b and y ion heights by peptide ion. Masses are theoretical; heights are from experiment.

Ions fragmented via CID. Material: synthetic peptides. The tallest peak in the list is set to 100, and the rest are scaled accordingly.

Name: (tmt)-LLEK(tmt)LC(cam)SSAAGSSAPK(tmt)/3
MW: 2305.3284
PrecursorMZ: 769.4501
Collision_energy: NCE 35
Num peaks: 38
316.202 2 y4^2+
343.254 7 b1
359.718 2 y5^2+
376.276 21 y1
388.229 2 y6^2+
423.748 1 y7^2+
456.338 6 b2
471.823 12 b4^2+
473.328 84 y2
528.365 8 b5^2+
544.366 17 y3
546.298 2 y10^2+
585.381 10 b3
608.380 19 b6^2+
631.398 16 y4
651.896 16 b7^2+
682.856 2 y12^2+
695.412 35 b8^2+
718.430 21 y5
730.931 100 b9^2+
775.451 17 y6
794.960 21 b11^2+
838.476 32 b12^2+
846.488 24 y7
861.485 20 y13^2+
881.992 32 b13^2+
917.525 59 y8
926.006 10 y14^2+
942.639 3 b4
966.037 4 b15^2+
982.548 18 y15^2+
1004.557 5 y9
1055.723 3 b5
1091.589 5 y10
1251.620 4 y11
1364.704 2 y12
1460.855 2 b9
1834.014 2 b14

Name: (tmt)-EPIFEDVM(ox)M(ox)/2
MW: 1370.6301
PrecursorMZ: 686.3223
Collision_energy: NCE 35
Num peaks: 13
313.089 52 y2
359.213 12 b1
412.157 8 y3
527.184 21 y4
569.350 23 b3
656.227 11 y5
716.418 15 b4
803.295 19 y6
845.461 31 b5
960.488 16 b6
1013.432 13 y8
1059.556 100 b7
1206.591 33 b8

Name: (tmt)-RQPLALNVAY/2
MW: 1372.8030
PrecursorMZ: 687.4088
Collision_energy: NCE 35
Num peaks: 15
253.118 1 y2
386.271 3 b1
398.256 5 b5^2+
454.798 7 b6^2+
511.819 61 b7^2+
514.330 3 b2
561.353 82 b8^2+
596.872 100 b9^2+
724.467 3 b4
795.504 5 b5
860.488 2 y8
908.588 6 b6
1022.631 9 b7
1121.699 3 b8
1192.736 1 b9

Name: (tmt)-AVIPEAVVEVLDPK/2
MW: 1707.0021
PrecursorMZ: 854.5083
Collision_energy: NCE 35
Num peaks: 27
244.166 9 y2
301.207 8 b1
359.193 3 y3
400.276 14 b2
472.277 5 y4
485.284 2 y9^2+
513.360 29 b3
571.345 5 y5
598.332 1 y11^2+
610.413 4 b4
654.874 3 y12^2+
700.388 3 y6
704.408 4 y13^2+
739.455 9 b5
799.456 4 y7
810.492 18 b6
898.524 1 y8
909.561 17 b7
969.562 3 y9
1008.629 16 b8
1137.672 13 b9
1195.657 25 y11
1236.740 13 b10
1308.741 5 y12
1349.824 14 b11
1407.809 5 y13
1464.851 100 b12

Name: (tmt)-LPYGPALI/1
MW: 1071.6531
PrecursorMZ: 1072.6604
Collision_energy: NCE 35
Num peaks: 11
343.254 10 b1
413.276 6 y4
440.307 2 b2
470.297 7 y5
603.370 14 b3
633.361 2 y6
660.392 23 b4
730.413 100 y7
757.445 1 b5
828.482 23 b6
941.566 50 b7

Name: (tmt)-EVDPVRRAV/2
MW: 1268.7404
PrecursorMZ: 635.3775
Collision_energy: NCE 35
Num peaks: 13
345.224 2 y3
349.227 6 y6^2+
359.213 5 b1
456.275 3 y8^2+
458.281 2 b2
501.326 2 y4
541.319 5 b7^2+
573.308 100 b3
576.838 3 b8^2+
697.447 83 y6
812.474 2 y7
911.542 3 y8
925.530 1 b6

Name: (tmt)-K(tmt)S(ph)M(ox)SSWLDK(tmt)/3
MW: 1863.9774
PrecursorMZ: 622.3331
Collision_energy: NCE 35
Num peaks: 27
188.642 2 y1^2+
246.155 1 y2^2+
294.218 6 b1^2+
302.697 2 y3^2+
376.276 100 y1
377.717 46 b2^2+
395.737 4 y4^2+
439.253 2 y5^2+
451.235 19 b3^2+
482.769 2 y6^2+
491.303 38 y2
494.751 15 b4^2+
538.267 100 b5^2+
556.286 31 y7^2+
587.428 16 b1
604.387 97 y3
631.306 6 b6^2+
639.786 1 y8^2+
687.848 25 b7^2+
745.362 55 b8^2+
754.426 10 b2
790.466 46 y4
877.498 26 y5
901.462 8 b3
964.530 20 y6
988.494 3 b4
1111.566 9 y7

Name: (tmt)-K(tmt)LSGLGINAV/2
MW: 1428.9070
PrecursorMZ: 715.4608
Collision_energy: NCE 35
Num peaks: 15
479.328 6 b5^2+
507.839 26 b6^2+
564.381 33 b7^2+
586.356 1 y6
587.428 3 b1
621.403 97 b8^2+
643.377 9 y7
656.921 100 b9^2+
700.512 4 b2
787.544 2 b3
843.493 1 y9
844.566 3 b4
957.650 5 b5
1014.671 4 b6
1127.755 9 b7